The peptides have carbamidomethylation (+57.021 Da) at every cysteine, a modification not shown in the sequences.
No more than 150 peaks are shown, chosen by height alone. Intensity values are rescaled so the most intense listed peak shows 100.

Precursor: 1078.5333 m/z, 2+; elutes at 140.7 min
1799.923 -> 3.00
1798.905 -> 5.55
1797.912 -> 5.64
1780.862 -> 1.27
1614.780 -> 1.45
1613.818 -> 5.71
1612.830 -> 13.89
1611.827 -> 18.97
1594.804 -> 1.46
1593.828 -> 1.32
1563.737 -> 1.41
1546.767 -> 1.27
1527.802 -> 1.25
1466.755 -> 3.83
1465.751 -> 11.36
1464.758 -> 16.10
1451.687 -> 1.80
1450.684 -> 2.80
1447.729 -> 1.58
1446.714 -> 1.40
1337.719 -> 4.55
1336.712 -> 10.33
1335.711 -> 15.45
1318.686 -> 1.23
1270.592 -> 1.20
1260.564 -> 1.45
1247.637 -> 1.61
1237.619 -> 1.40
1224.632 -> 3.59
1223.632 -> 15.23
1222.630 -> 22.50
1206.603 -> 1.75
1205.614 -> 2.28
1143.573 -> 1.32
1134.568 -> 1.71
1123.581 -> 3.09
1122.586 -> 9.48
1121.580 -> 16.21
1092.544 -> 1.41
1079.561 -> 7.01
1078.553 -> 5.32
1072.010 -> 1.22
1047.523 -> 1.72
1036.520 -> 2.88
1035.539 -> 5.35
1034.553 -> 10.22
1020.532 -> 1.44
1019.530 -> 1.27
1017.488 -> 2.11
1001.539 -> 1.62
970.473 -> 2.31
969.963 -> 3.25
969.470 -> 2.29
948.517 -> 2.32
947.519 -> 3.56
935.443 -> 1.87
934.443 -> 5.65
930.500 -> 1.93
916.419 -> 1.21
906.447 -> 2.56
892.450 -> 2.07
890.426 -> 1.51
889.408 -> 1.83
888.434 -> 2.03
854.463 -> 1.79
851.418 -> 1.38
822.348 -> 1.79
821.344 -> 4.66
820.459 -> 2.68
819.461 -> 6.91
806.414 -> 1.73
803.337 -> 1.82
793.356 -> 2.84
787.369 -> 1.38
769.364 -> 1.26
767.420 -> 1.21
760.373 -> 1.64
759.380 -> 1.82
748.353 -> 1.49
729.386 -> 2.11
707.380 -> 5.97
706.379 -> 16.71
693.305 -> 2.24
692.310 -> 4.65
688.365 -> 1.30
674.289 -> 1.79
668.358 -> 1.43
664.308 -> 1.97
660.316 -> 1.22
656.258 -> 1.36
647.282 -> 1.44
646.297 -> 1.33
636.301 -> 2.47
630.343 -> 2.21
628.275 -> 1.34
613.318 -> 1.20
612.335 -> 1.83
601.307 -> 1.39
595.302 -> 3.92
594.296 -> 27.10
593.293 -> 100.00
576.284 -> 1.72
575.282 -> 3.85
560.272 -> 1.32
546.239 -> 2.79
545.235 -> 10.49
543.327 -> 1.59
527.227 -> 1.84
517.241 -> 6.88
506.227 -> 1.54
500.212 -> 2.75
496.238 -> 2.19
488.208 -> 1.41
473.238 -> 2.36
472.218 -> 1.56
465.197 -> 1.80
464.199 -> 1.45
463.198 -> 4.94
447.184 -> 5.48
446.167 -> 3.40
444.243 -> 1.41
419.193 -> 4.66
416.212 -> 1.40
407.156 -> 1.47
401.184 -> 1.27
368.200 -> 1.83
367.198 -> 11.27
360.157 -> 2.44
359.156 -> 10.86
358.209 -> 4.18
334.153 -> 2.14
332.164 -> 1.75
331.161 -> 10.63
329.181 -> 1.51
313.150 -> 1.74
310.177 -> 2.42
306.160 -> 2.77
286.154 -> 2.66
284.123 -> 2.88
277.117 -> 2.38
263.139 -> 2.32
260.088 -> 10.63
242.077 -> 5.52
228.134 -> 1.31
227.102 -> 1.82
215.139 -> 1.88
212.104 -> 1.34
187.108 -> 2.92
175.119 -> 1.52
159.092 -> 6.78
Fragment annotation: immonium W at 159.092; int LT at 215.139; int PE at 227.102; b3-18 at 242.077; b3 at 260.088; int FE at 277.117; int PEG at 284.123; int VW at 286.154; int WF-28 at 306.160; y2 at 310.177; int SQL at 329.181; a4 at 331.161; a4 isotope at 332.164; int WF at 334.153; b4 at 359.156; b4 isotope at 360.157; y3 at 367.198; y3 isotope at 368.200; int DVW at 401.184; int SSQL at 416.212; int PEGY at 447.184; int WFE at 463.198; int WFE isotope at 464.199; y4 at 496.238; a5 at 517.241; b5-18 at 527.227; b5 at 545.235; b5 isotope at 546.239; y5-18 at 575.282; int WFEL at 576.284; y5 at 593.293; y5 isotope at 594.296; y5 2nd isotope at 595.302; a6 at 664.308; y12^2 at 668.358; b6-18 at 674.289; y6-18 at 688.365; b6 at 692.310; y6 at 706.379; y6 isotope at 707.380; a7 at 793.356; b7-18 at 803.337; y14^2 at 806.414; y7 at 819.461; y7 isotope at 820.459; b7 at 821.344; b7 isotope at 822.348; b8-18 at 916.419; y8-17 at 930.500; y8 at 947.519; y8 isotope at 948.517; y9 at 1034.553; y10 at 1121.580; y10 isotope at 1122.586; y10 2nd isotope at 1123.581; y11-17 at 1205.614; y11 at 1222.630; y11 isotope at 1223.632; y11 2nd isotope at 1224.632; y12-17 at 1318.686; y12 at 1335.711; y12 isotope at 1336.712; y12 2nd isotope at 1337.719; y13-17 at 1447.729; b13 at 1450.684; b13 isotope at 1451.687; y13 at 1464.758; y13 isotope at 1465.751; y13 2nd isotope at 1466.755; y14-18 at 1593.828; y14-17 at 1594.804; y14 at 1611.827; y14 isotope at 1612.830; y15-17 at 1780.862; y15 at 1797.912; y15 isotope at 1798.905; y15 2nd isotope at 1799.923
Putative peptide: GSDVWFELTSSQLLPEGYK
Confidence: 99%
Molecular formula: C99H146N22O32
Calculated mass: 2155.0474 Da
Precursor error: +2.2 ppm
Explained intensity: 78%
Backbone bonds with an ion: 15 of 18
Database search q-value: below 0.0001
Taxon: Aquifex aeolicus
Measured neutral mass: 2155.052 Da

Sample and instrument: Organism(s): Aquifex aeolicus. Sample conditions: strain: VF5; material: cells; medium: SME mineral medium with thiosulfate under H2/CO2; time: late exponential phase; extract: total protein extract (5% SDS), S-Trap digestion. The peptides result from digestion with trypsin. MS/MS on Q Exactive, fragmentation by HCD.